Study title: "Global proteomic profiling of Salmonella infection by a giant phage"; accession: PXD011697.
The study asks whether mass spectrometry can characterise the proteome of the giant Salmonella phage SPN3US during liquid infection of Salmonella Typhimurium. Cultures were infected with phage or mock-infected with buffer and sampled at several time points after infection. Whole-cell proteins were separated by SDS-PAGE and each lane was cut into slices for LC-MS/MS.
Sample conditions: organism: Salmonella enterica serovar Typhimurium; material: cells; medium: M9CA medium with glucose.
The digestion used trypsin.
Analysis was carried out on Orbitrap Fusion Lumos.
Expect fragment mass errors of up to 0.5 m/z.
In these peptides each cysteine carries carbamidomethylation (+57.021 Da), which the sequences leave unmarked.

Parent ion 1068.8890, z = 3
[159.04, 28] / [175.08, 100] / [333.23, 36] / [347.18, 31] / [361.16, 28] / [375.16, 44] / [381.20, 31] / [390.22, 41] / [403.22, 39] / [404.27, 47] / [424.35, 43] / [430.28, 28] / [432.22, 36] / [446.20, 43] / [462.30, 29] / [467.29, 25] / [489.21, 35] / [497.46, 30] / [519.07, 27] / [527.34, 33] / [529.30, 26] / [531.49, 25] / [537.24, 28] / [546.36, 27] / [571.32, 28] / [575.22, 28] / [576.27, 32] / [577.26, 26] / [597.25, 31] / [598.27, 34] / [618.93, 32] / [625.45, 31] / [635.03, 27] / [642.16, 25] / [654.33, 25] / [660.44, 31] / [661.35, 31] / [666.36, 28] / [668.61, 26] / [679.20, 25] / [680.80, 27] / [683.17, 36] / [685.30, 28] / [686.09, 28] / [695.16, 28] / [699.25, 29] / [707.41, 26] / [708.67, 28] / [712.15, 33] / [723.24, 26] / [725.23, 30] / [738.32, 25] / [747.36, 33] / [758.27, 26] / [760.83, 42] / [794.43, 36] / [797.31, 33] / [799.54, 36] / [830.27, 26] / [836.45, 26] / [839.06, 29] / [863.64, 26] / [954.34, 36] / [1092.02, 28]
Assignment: NRPVPLQSWSGPEPAPTVVLRDFDNSVAR (90%)
PTMs: none; Precursor error: -0.8 ppm; Matched intensity: 23%; Order not fixed by the main ion series: N1-V4, P5-Q7, S8-S10, G11-P14, A15-R21, D22-F23, V27-A28
Ion assignments:
- 175.08: y1
- 403.22: b7++
- 432.22: y4
- 954.34: b26+++
- 661.35: y6
- 660.44: b12++ or b6-NH3
- 462.30: y8++
- 159.04: W immonium
- 546.36: y5
- 680.80: y19+++
- 830.27: y15++
- 529.30: y5-NH3
- 467.29: b4